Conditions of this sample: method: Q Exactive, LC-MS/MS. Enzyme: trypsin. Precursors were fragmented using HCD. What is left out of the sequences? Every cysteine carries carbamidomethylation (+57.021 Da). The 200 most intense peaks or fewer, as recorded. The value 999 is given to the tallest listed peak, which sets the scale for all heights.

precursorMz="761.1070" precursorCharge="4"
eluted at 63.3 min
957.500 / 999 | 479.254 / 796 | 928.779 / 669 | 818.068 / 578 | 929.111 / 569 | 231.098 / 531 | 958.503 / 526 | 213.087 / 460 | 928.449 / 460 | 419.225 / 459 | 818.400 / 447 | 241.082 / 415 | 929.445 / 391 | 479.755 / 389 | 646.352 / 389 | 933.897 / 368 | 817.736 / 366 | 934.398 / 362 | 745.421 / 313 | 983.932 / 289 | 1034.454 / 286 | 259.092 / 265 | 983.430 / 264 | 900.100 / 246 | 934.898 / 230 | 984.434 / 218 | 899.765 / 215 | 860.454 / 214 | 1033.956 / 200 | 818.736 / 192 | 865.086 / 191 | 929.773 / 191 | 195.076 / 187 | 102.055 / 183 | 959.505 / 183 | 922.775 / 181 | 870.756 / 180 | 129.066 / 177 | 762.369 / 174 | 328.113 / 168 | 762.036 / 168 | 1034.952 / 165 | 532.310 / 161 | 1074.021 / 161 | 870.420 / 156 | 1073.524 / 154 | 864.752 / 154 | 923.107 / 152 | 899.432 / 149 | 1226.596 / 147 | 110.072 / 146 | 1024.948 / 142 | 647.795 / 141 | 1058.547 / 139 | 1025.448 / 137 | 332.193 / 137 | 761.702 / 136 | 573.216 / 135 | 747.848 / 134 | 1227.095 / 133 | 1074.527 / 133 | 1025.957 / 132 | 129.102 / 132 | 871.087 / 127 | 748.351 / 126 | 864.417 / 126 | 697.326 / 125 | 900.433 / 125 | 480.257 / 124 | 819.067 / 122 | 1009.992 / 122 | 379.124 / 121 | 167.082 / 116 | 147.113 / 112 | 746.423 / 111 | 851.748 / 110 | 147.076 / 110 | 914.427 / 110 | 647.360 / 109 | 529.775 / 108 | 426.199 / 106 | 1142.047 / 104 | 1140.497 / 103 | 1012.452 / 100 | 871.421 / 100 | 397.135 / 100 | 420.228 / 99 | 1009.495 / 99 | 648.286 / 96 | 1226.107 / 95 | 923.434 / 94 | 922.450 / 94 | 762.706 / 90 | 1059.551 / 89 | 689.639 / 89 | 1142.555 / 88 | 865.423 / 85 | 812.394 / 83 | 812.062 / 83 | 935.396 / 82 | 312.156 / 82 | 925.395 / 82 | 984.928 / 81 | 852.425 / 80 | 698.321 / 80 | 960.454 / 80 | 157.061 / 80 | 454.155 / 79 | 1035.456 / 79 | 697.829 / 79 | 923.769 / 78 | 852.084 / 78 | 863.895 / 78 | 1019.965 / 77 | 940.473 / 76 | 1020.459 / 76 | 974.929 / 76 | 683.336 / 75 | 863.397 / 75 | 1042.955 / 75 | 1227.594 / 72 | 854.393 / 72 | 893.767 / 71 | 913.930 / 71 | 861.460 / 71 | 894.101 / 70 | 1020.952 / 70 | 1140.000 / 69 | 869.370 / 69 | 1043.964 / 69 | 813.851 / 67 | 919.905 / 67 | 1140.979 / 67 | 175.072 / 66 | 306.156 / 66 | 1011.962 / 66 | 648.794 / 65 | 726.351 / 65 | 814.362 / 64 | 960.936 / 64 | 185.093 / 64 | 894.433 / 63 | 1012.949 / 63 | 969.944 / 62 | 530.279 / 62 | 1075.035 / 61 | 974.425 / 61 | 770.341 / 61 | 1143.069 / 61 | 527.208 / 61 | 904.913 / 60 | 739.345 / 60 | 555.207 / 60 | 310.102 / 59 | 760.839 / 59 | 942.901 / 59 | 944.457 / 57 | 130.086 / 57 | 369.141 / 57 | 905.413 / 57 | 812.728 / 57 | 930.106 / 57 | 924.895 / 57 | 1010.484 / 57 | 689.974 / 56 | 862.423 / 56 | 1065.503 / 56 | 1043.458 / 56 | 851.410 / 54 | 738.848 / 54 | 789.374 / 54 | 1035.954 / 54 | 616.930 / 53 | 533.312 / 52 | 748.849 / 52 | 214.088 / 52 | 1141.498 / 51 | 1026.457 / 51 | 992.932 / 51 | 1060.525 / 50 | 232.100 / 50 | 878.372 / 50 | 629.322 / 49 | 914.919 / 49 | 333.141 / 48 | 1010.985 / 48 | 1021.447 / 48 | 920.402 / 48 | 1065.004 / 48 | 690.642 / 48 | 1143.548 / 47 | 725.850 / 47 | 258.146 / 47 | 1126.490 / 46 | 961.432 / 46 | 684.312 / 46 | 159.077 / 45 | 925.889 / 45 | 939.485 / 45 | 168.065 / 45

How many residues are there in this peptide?
Peptide length = 28 residues.

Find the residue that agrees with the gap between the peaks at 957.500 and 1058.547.
The residue matching the gap of 101.047 is threonine (T), residue mass 101.048.

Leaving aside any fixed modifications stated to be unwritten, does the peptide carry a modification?
None to report.

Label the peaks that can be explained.
147.11 = y1 | 332.19 = y3 | 419.23 = y4 | 532.31 = y5 | 646.35 = y6 | 745.42 = y7 | 860.45 = y8 | 957.50 = y9 | 479.25 = y9^2+ | 1058.55 = y10 | 529.78 = y10^2+ | 1009.50 = y18^2+ | 1073.52 = y19^2+ | 1142.05 = y20^2+ | 1226.11 = y22^2+ | 817.74 = y22^3+ | 851.41 = y23^3+ | 870.42 = y24^3+ | 899.43 = y25^3+ | 928.45 = y26^3+ | 259.09 = b2 | 878.37 = b16^2+ | 942.90 = b17^2+ | 1042.96 = b19^2+ | 129.10 = y1-H2O | 130.09 = y1-NH3 | 258.15 = y2-NH3 | 629.32 = y6-NH3 | 939.49 = y9-H2O | 940.47 = y9-NH3 | 1065.00 = y19-NH3^2+ | 241.08 = b2-H2O | 328.11 = b3-H2O | 573.22 = b6-H2O | 869.37 = b16-H2O^2+ | 933.90 = b17-H2O^2+ | 983.43 = b18-H2O^2+ | 1033.96 = b19-H2O^2+ | 1034.45 = b19-NH3^2+ | 1140.00 = b21-H2O^2+ | 102.06 = a1 | 231.10 = a2 | 147.08 = int(SS-CO) | 157.06 = int(SS-H2O) | 159.08 = int(GT) | 175.07 = int(SS) | 185.09 = int(PD-CO) | 213.09 = int(PD) | 306.16 = int(PAH) | 312.16 = int(PDV) | 333.14 = int(SSGT) | 426.20 = int(PDVN) | 110.07 = immonium H | 214.09 = int(PD) M+1 | 232.10 = a2 M+1 | 420.23 = y4 M+1 | 479.76 = y9^2+ M+1 | 480.26 = y9^2+ M+2 | 530.28 = y10^2+ M+1 | 533.31 = y5 M+1 | 647.36 = y6 M+1 | 746.42 = y7 M+1 | 818.07 = y22^3+ M+1 | 818.40 = y22^3+ M+2 | 818.74 = y22^3+ M+3 | 851.75 = y23^3+ M+1 | 852.08 = y23^3+ M+2 | 852.43 = y23^3+ M+3 | 861.46 = y8 M+1 | 870.76 = y24^3+ M+1 | 871.09 = y24^3+ M+2 | 871.42 = y24^3+ M+3 | 899.77 = y25^3+ M+1 | 900.10 = y25^3+ M+2 | 900.43 = y25^3+ M+3 | 928.78 = y26^3+ M+1 | 929.11 = y26^3+ M+2 | 929.45 = y26^3+ M+3 | 934.40 = b17-H2O^2+ M+1 | 934.90 = b17-H2O^2+ M+2 | 935.40 = b17-H2O^2+ M+3 | 958.50 = y9 M+1 | 959.51 = y9 M+2 | 983.93 = b18-H2O^2+ M+1 | 984.43 = b18-H2O^2+ M+2 | 984.93 = b18-H2O^2+ M+3 | 1009.99 = y18^2+ M+1 | 1034.95 = b19-NH3^2+ M+1 | 1035.46 = b19-NH3^2+ M+2 | 1035.95 = b19-NH3^2+ M+3 | 1043.46 = b19^2+ M+1 | 1043.96 = b19^2+ M+2 | 1059.55 = y10 M+1 | 1065.50 = y19-NH3^2+ M+1 | 1074.02 = y19^2+ M+1 | 1074.53 = y19^2+ M+2 | 1075.04 = y19^2+ M+3 | 1140.50 = b21-H2O^2+ M+1 | 1142.56 = y20^2+ M+1

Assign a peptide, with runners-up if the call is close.
EESSGTPAHQMNLRGCEVTPDVNISGQK (99%)

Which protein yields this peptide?
Fermitin family homolog 2 (FERMT2, Q96AC1), residues 411 to 438.